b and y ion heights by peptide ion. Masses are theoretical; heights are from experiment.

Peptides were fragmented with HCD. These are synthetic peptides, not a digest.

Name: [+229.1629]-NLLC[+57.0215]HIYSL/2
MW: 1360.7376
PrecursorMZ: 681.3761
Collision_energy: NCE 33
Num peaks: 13
110.071 22 immonium H
219.134 4 y2
382.197 3 y3
434.239 100 b5^2
457.297 4 b2
490.781 38 b6^2
570.381 9 b3
572.313 16 b7^2
615.829 7 b8^2
632.340 1 y5
730.412 37 b4
867.471 19 b5
980.555 3 b6

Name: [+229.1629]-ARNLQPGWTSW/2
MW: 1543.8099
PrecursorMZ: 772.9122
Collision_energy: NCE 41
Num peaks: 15
205.097 96 y1
292.129 55 y2
301.207 18 b1
406.751 71 b5^2
455.277 24 b6^2
457.308 26 b2
483.788 63 b7^2
571.351 30 b3
576.827 16 b8^2
684.435 74 b4
733.330 9 y6
812.494 100 b5
909.547 13 b6
966.568 74 b7
1152.648 4 b8

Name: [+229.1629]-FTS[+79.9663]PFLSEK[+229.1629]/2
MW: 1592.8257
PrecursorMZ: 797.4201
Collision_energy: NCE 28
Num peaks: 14
376.276 17 y1
377.239 19 b1
478.286 11 b2
505.318 8 y2
592.350 21 y3
645.285 5 b3
705.434 10 y4
852.503 2 y5
889.406 3 b5
949.556 100 y6
1002.490 6 b6
1116.554 2 y7
1217.602 3 y8
1218.565 4 b8

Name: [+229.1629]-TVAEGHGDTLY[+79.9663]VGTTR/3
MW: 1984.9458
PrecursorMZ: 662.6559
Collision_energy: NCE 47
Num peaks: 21
175.119 47 y1
276.167 14 y2
331.218 55 b1
377.214 7 y3
412.727 16 b6^2
430.286 69 b2
434.236 25 y4
441.238 13 b7^2
498.751 39 b8^2
501.323 72 b3
533.304 20 y5
549.275 6 b9^2
630.366 76 b4
687.387 100 b5
727.332 1 b11^2
776.334 10 y6
824.446 2 b6
889.418 6 y7
990.466 8 y8
1105.493 3 y9
1162.514 5 y10

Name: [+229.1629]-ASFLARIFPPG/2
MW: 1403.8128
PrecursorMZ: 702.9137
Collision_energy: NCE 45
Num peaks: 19
173.092 100 y2
270.145 96 y3
301.207 27 b1
388.239 30 b2
417.213 3 y4
438.269 56 b6^2
494.811 3 b7^2
535.308 71 b3
568.345 3 b8^2
616.871 2 b9^2
648.392 72 b4
686.398 5 y6
719.429 37 b5
757.436 5 y7
870.520 5 y8
875.530 6 b6
988.614 2 b7
1017.588 4 y9
1104.620 8 y10

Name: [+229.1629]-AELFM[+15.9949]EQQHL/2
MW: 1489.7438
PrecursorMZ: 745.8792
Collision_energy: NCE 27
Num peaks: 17
269.161 100 y2
301.207 7 b1
397.219 12 y3
430.250 9 b2
525.278 7 y4
543.334 10 b3
654.321 4 y5
680.332 96 b9^2
690.402 17 b4
801.356 3 y6
837.438 10 b5
948.424 2 y7
966.480 10 b6
1061.508 2 y8
1094.539 15 b7
1190.551 2 y9
1222.598 29 b8

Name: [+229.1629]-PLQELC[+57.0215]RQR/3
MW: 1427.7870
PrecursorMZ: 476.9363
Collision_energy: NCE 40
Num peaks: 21
175.119 71 y1
230.143 4 y3^2
303.178 23 y2
310.158 4 y4^2
327.223 9 b1
366.700 33 y5^2
431.222 5 y6^2
440.307 100 b2
459.279 2 y3
495.251 13 y7^2
551.793 9 y8^2
563.816 9 b7^2
568.366 61 b3
619.309 7 y4
697.408 47 b4
732.393 6 y5
810.492 8 b5
861.436 4 y6
970.523 6 b6
989.495 5 y7
1102.579 3 y8

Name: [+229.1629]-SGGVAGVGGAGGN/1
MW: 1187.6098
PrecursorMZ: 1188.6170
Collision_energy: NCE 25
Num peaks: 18
317.202 6 b1
374.224 4 b2
375.162 2 y5
431.245 7 b3
432.184 6 y6
530.314 43 b4
588.274 5 y8
601.351 61 b5
658.372 34 b6
659.311 11 y9
757.441 100 b7
814.462 29 b8
815.401 4 y11
871.484 20 b9
872.422 11 y12
942.521 42 b10
999.542 14 b11
1056.564 20 b12

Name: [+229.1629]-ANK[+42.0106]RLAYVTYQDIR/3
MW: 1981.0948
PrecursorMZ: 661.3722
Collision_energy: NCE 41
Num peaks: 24
175.119 31 y1
288.203 100 y2
293.182 2 b3^2
301.207 4 b1
371.232 6 b4^2
403.230 1 y3
415.250 4 b2
427.774 1 b5^2
463.293 5 b6^2
544.824 10 b7^2
585.356 4 b3
594.359 8 b8^2
644.882 9 b9^2
694.352 3 y5
726.414 3 b10^2
790.443 2 b11^2
795.400 6 y6
847.957 7 b12^2
894.468 4 y7
1057.531 3 y8
1088.641 1 b7
1128.568 3 y9
1241.652 2 y10
1451.821 1 b10

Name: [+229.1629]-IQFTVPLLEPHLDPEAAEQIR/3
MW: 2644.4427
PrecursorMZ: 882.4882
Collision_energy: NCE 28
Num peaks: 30
175.119 5 y1
288.203 1 y2
343.254 7 b1
416.262 4 y3
471.313 6 b2
545.304 2 y4
616.341 3 y5
618.381 5 b3
639.826 17 y11^2
687.378 7 y6
688.352 100 y12^2
719.429 13 b4
752.940 27 b11^2
809.482 14 b12^2
816.421 2 y7
818.497 68 b5
866.995 48 b13^2
913.474 91 y8
914.484 42 y16^2
980.043 3 b15^2
1015.562 2 b16^2
1051.080 2 b17^2
1088.076 1 y19^2
1115.601 1 b18^2
1152.105 1 y20^2
1179.631 1 b19^2
1270.761 46 b9
1278.644 7 y11
1375.696 20 y12
1504.739 3 y13